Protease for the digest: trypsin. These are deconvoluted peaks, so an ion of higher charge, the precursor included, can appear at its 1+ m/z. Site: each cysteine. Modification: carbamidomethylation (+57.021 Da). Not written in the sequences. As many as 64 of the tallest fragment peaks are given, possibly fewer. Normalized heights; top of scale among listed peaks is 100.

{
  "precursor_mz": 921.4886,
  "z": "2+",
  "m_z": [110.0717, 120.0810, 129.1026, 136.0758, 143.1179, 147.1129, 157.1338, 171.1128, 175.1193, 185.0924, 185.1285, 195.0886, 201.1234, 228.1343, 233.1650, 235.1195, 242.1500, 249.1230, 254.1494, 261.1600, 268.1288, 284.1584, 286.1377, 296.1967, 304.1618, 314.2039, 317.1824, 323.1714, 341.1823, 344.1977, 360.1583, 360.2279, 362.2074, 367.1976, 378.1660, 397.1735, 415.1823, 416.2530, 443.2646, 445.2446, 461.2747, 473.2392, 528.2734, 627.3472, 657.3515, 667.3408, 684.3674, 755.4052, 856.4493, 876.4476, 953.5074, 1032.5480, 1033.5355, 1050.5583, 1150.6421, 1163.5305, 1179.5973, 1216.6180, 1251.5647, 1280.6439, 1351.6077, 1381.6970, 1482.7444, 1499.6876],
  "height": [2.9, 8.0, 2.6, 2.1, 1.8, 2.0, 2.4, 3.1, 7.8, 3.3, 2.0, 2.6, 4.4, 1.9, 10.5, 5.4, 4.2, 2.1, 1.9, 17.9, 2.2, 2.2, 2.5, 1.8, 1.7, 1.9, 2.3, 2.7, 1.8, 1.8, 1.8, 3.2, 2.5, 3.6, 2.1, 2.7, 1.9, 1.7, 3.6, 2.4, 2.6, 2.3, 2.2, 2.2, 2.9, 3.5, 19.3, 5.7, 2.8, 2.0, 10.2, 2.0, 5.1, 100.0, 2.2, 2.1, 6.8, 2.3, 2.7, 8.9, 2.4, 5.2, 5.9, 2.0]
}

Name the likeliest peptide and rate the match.
FLVTTTEPPTAPPSVER
Confidence: 99%

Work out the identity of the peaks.
120.0810: imm(F); 175.1193: y_1; 185.0924: internal PS; 201.1234: internal VT; 233.1650: a_2; 261.1600: b_2; 284.1584: internal PSV; 304.1618: y_2; 360.2279: b_3; 367.1976: internal PPTA; 443.2646: b_4-H2O; 461.2747: b_4; 473.2392: y_4-NH3; 667.3408: y_6-NH3; 684.3674: y_6; 755.4052: y_7; 856.4493: y_8; 953.5074: y_9; 1032.5480: y_10-H2O; 1033.5355: y_10-NH3; 1050.5583: y_10; 1179.5973: y_11; 1280.6439: y_12; 1381.6970: y_13; 1482.7444: y_14

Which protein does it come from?
Uncharacterized protein LOC118263163 isoform X1 (LOC118263163, A0A9R0CVS5, Spodoptera frugiperda), residues 212 to 228 (other genes whose proteins hold it: 1).